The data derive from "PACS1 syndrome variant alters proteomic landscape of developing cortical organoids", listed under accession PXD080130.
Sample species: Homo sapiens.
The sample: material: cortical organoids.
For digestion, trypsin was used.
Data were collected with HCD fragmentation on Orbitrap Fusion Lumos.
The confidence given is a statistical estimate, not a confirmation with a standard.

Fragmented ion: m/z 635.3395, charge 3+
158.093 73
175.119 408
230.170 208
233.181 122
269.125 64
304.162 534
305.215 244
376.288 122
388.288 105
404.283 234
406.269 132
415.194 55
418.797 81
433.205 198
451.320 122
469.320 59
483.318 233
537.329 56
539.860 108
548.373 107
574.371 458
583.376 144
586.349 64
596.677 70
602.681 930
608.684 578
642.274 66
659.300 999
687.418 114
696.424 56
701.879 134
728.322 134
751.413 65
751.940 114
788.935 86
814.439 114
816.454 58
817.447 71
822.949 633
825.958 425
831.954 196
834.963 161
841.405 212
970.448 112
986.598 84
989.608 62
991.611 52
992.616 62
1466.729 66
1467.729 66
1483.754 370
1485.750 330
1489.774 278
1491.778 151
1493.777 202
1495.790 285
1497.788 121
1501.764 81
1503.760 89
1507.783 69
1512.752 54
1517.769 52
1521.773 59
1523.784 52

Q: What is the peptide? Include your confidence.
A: [+304.2071]-VK[+304.2071]ELS[+79.9663]PEEER 99%

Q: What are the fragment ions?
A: 158.09 y1-NH3, 175.12 y1, 304.16 y2, 305.22 whole tag, 376.29 a1, 404.28 b1, 415.19 y3-H2O, 418.80 b2 2+, 433.21 y3, 483.32 b3 2+, 539.86 b4 2+, 574.37 b5-H3PO4 2+, 602.68 precursor-H3PO4 3+, 642.27 y5-NH3, 659.30 y5, 687.42 b7-H3PO4 2+, 701.88 y9-H3PO4 2+, 728.32 y6-H3PO4, 751.94 b8-H3PO4 2+, 816.45 b9-H3PO4 2+, 841.41 y7-H3PO4, 970.45 y8-H3PO4